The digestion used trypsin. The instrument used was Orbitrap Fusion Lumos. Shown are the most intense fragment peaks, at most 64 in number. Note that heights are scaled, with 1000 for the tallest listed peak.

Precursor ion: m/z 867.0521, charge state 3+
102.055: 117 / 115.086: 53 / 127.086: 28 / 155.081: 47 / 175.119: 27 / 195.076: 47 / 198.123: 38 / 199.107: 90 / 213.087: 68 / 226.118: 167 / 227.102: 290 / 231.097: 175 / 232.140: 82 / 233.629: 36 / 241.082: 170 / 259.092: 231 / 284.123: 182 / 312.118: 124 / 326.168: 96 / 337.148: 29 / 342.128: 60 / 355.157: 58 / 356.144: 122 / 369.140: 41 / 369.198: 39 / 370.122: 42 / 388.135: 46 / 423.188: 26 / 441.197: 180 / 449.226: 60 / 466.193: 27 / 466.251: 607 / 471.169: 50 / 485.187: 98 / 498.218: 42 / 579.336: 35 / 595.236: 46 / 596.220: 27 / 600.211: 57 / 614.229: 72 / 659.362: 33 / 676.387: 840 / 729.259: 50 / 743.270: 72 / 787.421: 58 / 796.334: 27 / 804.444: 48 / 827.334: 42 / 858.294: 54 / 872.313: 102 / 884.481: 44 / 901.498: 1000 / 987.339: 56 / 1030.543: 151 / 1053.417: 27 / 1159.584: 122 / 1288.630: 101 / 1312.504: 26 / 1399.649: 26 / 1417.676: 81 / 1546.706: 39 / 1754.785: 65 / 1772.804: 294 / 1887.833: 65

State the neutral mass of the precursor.
2598.134 Da, which is the difference m/z − 1.00728 multiplied by 3.

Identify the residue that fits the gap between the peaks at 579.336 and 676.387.
The spacing comes out at 97.051. That corresponds to proline (P), residue mass 97.053.

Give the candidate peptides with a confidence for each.
EEAGPEVDPEEEEEEPQPLPHGR, 99%

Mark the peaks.
175.119: y1 | 232.140: y2 | 369.198: y3 | 466.251: y4 | 233.629: y4(2+) | 579.336: y5 | 676.387: y6 | 804.444: y7 | 901.498: y8 | 1030.543: y9 | 1159.584: y10 | 1288.630: y11 | 1417.676: y12 | 1546.706: y13 | 1772.804: y15 | 1887.833: y16 | 259.092: b2 | 827.334: b8 | 449.226: y4-NH3 | 659.362: y6-NH3 | 787.421: y7-NH3 | 884.481: y8-NH3 | 1399.649: y12-H2O | 1754.785: y15-H2O | 241.082: b2-H2O | 312.118: b3-H2O | 369.140: b4-H2O | 466.193: b5-H2O | 595.236: b6-H2O | 102.055: a1 | 231.097: a2 | 127.086: internal GP-CO | 155.081: internal GP | 198.123: internal PQ-CO | 199.107: internal PE-CO | 213.087: internal DP | 226.118: internal PQ | 227.102: internal PE | 284.123: internal GPE | 326.168: internal PEV | 342.128: internal DPE | 356.144: internal PEE | 370.122: internal EEE-H2O | 388.135: internal EEE | 441.197: internal PEVD | 471.169: internal DPEE | 485.187: internal PEEE | 614.229: internal PEEEE | 743.270: internal PEEEEE

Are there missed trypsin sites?
No missed cleavages.